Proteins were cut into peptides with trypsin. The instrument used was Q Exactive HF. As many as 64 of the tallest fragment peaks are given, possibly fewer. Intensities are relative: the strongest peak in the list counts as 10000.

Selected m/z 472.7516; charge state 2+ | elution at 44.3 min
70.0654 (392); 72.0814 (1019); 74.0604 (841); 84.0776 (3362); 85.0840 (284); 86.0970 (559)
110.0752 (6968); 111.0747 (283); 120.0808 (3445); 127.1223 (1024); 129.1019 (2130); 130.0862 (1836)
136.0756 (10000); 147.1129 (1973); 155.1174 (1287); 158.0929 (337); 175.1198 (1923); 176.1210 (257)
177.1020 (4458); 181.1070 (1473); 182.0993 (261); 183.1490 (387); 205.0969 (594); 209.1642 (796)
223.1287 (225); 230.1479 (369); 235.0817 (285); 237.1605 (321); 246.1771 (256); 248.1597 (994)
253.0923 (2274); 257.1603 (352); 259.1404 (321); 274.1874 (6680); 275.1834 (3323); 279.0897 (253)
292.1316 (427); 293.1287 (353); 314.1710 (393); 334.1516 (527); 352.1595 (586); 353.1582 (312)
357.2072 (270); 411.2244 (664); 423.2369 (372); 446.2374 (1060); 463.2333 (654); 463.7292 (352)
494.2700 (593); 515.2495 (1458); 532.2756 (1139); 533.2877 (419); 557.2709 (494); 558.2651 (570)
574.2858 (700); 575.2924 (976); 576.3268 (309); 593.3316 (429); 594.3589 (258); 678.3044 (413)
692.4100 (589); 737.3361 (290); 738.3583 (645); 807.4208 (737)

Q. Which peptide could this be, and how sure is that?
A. HDVVAFTR
Confidence: confident

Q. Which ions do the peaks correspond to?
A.
72.0814 V immonium
74.0604 T immonium
120.0808 F immonium
158.0929 y1-NH3
175.1198 y1
176.1210 y1 M+1
235.0817 b2-H2O
253.0923 b2
259.1404 y2-NH3
334.1516 b3-H2O
352.1595 b3
423.2369 y3
494.2700 y4
593.3316 y5
692.4100 y6
807.4208 y7

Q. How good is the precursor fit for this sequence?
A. Expected m/z 472.7511; deviation +1.1 ppm.

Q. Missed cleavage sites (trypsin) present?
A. None.

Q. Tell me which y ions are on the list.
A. y1, y3, y4, y5, y6 and y7.

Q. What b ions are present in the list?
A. b2 and b3.